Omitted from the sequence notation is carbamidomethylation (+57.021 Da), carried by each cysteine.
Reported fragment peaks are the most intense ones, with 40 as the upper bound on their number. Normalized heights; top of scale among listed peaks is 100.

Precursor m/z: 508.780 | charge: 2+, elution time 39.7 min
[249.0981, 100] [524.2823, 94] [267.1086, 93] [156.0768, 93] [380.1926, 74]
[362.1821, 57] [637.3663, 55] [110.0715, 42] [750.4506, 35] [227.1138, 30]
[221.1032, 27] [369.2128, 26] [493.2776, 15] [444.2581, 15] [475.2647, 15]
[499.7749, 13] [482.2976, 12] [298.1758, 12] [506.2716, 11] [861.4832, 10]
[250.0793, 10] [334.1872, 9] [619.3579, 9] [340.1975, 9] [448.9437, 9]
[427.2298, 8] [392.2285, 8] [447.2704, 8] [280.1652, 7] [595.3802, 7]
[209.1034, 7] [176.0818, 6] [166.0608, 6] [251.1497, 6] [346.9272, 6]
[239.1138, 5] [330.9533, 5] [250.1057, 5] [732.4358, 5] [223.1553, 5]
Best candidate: EHILPSLAH
Probability: 0.99
PTMs: none; Formula: C46H73N13O13; Monoisotopic mass: 1015.5451 Da; Matched intensity: 88%; Bond coverage: 8 of 8; Organism: Homo sapiens; Observed mass: 1015.545 Da
Annotated peaks: 110.0715 Imm-H, 156.0768 y_1, 209.1034 y_2-H2O, 223.1553 HI-CO internal, 227.1138 y_2, 239.1138 a_2, 249.0981 b_2-H2O, 251.1497 HI internal, 267.1086 b_2, 280.1652 LPS-H2O internal, 298.1758 LPS internal, 340.1975 y_3, 362.1821 b_3-H2O, 369.2128 PSLA internal, 380.1926 b_3, 427.2298 y_4, 444.2581 y_8 2+, 475.2647 b_4-H2O, 493.2776 b_4, 499.7749 p-H2O 2+, 506.2716 y_5-H2O, 524.2823 y_5, 619.3579 y_6-H2O, 637.3663 y_6, 732.4358 y_7-H2O, 750.4506 y_7, 861.4832 b_8

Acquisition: In terms of species, the sample is from Homo sapiens. MS/MS fragmentation: HCD.